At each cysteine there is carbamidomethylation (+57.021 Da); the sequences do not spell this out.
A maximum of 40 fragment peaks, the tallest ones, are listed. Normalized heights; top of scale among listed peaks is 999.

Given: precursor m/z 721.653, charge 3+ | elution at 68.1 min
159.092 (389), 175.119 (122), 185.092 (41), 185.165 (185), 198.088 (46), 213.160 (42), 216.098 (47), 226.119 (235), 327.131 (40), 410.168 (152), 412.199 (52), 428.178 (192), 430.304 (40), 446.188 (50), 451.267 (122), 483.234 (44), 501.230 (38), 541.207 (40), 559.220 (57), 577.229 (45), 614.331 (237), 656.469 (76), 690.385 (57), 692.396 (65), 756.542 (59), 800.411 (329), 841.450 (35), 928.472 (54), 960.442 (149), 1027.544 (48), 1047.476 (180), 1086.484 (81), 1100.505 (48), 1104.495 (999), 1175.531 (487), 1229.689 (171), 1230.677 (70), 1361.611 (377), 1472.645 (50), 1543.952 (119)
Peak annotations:
ion	m/z
y1	175.119
y3	451.267
y4	614.331
y5	800.411
y6	960.442
y7	1047.476
y8	1104.495
y9	1175.531
y10	1361.611
b4	446.188
b5	577.229
y8-H2O	1086.484
y11-NH3	1472.645
b3-H2O	327.131
b4-H2O	428.178
b5-H2O	559.220
int TN-H2O	198.088
int TN	216.098
int PQ	226.119
int PQW	412.199
int PQWA	483.234
immonium W	159.092
Best candidate: ETNTMPQWAGSCWYYLR
Confidence: secure, 99%
Calculated mass: 2161.9350 Da
Share of listed intensity explained: 76%
Bond coverage: 11 of 16
Neutral mass: 2161.937 Da
Stretches of unproven order: E1-T4, P6-Q7, Y15-L16

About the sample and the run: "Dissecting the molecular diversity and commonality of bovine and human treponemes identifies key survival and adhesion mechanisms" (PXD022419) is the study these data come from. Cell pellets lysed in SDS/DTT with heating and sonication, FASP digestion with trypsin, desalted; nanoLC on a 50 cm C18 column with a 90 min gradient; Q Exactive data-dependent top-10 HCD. Sample conditions: organism: Treponema phagedenis; material: cell pellet. Digestion protease: trypsin. Measurements were performed with Q Exactive as the instrument.